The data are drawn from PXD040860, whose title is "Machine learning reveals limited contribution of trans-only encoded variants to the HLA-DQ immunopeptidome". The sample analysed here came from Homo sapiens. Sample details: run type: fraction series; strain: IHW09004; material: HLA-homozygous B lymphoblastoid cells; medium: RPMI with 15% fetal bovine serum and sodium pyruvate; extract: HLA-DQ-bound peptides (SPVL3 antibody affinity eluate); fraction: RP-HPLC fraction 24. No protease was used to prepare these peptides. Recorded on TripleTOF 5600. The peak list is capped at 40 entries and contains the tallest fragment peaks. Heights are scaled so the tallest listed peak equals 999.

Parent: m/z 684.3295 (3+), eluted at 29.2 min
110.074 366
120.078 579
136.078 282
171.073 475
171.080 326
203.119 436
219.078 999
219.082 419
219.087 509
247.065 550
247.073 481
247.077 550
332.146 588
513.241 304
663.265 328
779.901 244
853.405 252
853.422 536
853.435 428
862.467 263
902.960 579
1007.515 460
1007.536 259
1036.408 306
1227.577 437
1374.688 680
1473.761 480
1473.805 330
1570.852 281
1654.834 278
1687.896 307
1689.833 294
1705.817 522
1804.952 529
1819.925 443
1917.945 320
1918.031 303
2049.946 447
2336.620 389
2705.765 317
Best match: DMVFLDHWKDRYLPDT [strong]
Monoisotopic mass: 2049.9618 Da; Precursor error: +2.3 ppm; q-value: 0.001; Protein match: Catechol O-methyltransferase (COMT, P21964); Residues: 186-201; Protein's organism: Homo sapiens; Neutral mass: 2049.967 Da; Order not fixed by the main ion series: D1-M2, L5-W8, K9-L13, P14-T16
Peak annotations:
110.07: Imm-H
120.08: Imm-F
136.08: Imm-Y
219.08: a2
247.07: b2
332.15: y3
513.24: internal FLDH
779.90: y12(2+)
853.42: y13(2+)
902.96: y14(2+)
1007.52: y8
1705.82: y13
1804.95: y14
1917.95: y15-H2O